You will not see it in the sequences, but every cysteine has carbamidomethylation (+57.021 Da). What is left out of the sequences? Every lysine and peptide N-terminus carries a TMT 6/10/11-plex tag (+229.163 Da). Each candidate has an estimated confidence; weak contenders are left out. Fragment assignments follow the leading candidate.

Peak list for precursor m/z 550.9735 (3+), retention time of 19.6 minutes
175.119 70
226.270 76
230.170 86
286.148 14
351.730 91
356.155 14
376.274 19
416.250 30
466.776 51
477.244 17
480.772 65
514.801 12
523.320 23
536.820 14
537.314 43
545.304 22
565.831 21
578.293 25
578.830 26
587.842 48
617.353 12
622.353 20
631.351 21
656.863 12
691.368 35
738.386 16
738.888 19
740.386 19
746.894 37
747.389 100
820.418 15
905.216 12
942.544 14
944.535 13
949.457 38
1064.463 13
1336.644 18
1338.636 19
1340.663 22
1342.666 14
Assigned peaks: y1 175.119, y4 477.244, y5 578.293, y6 691.368, y7 820.418, y8 949.457, b2++ 351.730, b3++ 416.250, b4++ 480.772, b5++ 537.314, b6++ 587.842, b7++ 631.351, b9++ 738.888, y2-NH3 286.148, b4-H2O 942.544, b6-H2O++ 578.830, b7-H2O++ 622.353, p-NH3+++ 545.304, intact tag 230.170
Peptide: KDEELTSSQR 0.99
PTMs: only the fixed ones
Elemental formula: C63[13C]8H121N17[15N]2O25
Mass error: -0.2 ppm
Backbone bonds with an ion: 7 of 9
From protein: Membrane-bound glycerophospholipid O-acyltransferase 2 (MBOAT2, Q6ZWT7)
Residues: 155-164
Neutral mass: 1649.899 Da
Order taken from the database: K1-D2, S8-Q9

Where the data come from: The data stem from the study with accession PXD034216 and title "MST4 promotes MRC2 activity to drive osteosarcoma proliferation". Species sampled: Homo sapiens. Experimental condition: strain: SaOS-2; material: osteosarcoma cells; tmt mix: MST4 overexpression and empty vector control, three replicates each. Cleavage enzyme: trypsin. How were the spectra acquired? On Orbitrap Fusion, using HCD.